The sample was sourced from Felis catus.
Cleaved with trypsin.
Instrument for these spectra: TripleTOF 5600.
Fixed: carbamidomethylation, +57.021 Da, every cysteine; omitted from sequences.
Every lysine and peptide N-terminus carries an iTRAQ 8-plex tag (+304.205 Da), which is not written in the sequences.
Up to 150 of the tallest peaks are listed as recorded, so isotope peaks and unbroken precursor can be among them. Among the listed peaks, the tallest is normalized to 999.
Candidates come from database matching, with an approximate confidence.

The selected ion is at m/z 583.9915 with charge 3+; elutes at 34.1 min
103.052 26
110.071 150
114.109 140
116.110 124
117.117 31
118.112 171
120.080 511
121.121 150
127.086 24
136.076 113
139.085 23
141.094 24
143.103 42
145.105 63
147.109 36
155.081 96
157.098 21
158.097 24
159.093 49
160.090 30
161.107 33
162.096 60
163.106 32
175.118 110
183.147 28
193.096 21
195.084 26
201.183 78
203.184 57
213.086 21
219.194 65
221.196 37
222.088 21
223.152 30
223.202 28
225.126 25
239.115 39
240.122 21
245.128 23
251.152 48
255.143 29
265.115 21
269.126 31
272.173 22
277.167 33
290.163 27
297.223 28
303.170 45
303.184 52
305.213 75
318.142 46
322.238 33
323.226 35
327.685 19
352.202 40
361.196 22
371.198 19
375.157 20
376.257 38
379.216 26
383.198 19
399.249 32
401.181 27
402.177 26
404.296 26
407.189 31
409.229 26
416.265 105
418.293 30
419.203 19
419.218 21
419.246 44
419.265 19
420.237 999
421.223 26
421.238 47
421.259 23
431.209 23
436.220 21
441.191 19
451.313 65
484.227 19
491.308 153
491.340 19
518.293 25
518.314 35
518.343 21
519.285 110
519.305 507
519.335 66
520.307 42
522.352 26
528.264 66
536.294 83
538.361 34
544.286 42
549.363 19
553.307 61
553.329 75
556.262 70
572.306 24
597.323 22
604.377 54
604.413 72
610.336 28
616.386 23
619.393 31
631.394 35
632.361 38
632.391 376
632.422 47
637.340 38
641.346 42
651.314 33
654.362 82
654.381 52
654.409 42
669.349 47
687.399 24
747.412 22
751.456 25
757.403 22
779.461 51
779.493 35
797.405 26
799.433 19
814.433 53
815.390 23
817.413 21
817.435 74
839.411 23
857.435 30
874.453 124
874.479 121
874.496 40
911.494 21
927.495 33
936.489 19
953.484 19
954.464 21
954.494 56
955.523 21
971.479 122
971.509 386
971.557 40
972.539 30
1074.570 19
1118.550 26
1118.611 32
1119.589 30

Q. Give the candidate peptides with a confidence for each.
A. DVLFPGYTHLQR
How sure: 0.99
Next best: none

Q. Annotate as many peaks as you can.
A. {"420.237": "b1", "519.305": "b2", "971.509": "y8", "632.391": "b3", "118.112": "tag reporter", "491.308": "a2", "121.121": "tag reporter", "110.071": "immonium H", "114.109": "tag reporter", "116.110": "tag reporter", "874.453": "y7", "136.076": "immonium Y", "175.118": "y1", "416.265": "y3", "155.081": "internal PG", "536.294": "y4-NH3", "654.362": "y5", "305.213": "tag ion", "553.329": "y4", "817.435": "y6", "954.494": "y8-NH3", "303.184": "y2", "779.461": "b4", "251.152": "internal HL", "421.238": "b1 isotope", "520.307": "b2 isotope", "239.115": "internal TH", "637.340": "y5-NH3", "277.167": "y4++", "117.117": "tag reporter", "857.435": "y7-NH3", "402.177": "internal YTH", "127.086": "internal PG-CO", "245.128": "internal FP", "953.484": "y8-H2O", "799.433": "y6-H2O", "327.685": "y5++"}

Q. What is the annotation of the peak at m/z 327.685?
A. The peak at m/z 327.685 belongs to y5++, i.e. the last 5 residues (THLQR), charge 2+.

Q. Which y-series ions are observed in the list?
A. y1, y2, y3, y4, y5, y6, y7 and y8.

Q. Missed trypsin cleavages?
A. Count: 0.